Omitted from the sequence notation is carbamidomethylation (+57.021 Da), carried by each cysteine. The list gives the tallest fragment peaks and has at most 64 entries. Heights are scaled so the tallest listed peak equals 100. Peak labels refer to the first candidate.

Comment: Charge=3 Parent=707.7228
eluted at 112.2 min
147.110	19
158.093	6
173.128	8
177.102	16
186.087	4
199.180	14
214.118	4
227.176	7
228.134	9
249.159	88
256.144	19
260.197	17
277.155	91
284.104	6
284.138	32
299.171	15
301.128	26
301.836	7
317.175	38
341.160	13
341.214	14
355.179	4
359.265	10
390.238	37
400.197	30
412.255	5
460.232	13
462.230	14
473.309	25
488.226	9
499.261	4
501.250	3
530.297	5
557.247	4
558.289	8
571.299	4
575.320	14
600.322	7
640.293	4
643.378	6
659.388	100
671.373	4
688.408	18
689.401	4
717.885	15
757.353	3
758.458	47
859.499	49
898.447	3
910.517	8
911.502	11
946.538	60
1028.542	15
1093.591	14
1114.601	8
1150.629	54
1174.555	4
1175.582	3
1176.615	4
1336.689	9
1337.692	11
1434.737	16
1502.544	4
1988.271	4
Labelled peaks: 147.11: y1; 260.20: y2; 359.27: y3; 473.31: y4; 659.39: y5; 758.46: y6; 859.50: y7; 946.54: y8; 1093.59: y9; 1150.63: y10; 1336.69: y11; 277.16: b2; 390.24: b3; 688.41: b6; 1028.54: b9; 671.37: b6-NH3; 249.16: a2; 158.09: int NA-CO; 186.09: int NA; 199.18: int LI-CO; 214.12: int NV; 227.18: int LI; 228.13: int IN; 256.14: int PW-CO; 284.14: int PW; 299.17: int INA; 301.13: int WN; 341.16: int PWG; 355.18: int APW; 400.20: int VWN; 412.26: int LINA; 488.23: int PWGF; 1337.69: y11 M+1
Peptide call: LYLINAPWGFSTVWNVIK
Match probability: 99%
Molecular formula: C105H153N23O24
Matched intensity: 77%
Bonds covered: 14 of 17
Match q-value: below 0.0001
Source protein: CRAL-TRIO domain-containing protein (SMACR_03703, A0A8S9A4I2)
Position in protein: 210-227
Measured neutral mass: 2120.147 Da
Order taken from the database: L1-Y2, I4-A6

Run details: Species sampled: Sordaria macrospora. The proteins had been digested by trypsin.